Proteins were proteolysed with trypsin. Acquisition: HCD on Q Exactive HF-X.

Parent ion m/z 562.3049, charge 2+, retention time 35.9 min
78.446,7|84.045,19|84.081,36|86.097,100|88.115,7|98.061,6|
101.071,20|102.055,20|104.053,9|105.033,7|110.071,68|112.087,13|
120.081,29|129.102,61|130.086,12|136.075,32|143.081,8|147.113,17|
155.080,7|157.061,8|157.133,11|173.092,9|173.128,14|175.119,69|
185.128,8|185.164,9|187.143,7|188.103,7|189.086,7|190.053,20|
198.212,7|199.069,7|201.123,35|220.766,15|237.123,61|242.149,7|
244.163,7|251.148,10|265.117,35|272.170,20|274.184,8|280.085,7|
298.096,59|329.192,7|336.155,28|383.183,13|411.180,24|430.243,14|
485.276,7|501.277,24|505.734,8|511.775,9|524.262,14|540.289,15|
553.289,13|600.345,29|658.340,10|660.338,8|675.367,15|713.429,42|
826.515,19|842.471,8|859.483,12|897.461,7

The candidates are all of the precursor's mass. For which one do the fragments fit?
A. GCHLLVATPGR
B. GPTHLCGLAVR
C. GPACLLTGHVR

Candidate A.

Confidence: confident, 99%
Assigned peaks: 86.10 immonium L/I; 175.12 y1; 110.07 immonium H; 298.10 b3; 713.43 y7; 600.35 y6; 411.18 b4; 501.28 y5; 826.52 y8; 430.24 y4; 524.26 b5; 112.09 immonium R-17; 383.18 a4; 280.09 b3-18; 329.19 y3